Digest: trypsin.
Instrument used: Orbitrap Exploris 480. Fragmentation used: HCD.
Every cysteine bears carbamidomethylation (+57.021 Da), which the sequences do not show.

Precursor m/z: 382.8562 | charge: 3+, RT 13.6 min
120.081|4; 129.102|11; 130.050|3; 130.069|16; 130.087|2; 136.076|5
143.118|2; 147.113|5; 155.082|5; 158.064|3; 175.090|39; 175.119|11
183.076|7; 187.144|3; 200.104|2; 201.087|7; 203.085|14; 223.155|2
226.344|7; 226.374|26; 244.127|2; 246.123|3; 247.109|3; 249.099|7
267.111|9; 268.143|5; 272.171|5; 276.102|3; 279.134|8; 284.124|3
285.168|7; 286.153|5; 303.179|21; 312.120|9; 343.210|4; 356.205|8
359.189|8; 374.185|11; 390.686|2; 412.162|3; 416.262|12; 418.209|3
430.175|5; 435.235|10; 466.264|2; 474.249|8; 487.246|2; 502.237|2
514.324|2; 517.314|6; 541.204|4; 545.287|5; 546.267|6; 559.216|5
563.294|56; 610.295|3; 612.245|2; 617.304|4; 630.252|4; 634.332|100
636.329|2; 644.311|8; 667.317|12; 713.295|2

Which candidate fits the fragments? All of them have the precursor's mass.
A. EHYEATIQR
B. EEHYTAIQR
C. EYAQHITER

Candidate A, EHYEATIQR.

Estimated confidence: 99%
Annotated peaks: y1 175.119, y2 303.179, y3 416.262, y4 517.314, b2 267.111, b3 430.175, b4 559.216, b5 630.252, y2-18 285.168, y2-17 286.153, b2-18 249.099, b3-18 412.162, b4-18 541.204, b5-18 612.245, b6-18 713.295, Y immonium 136.076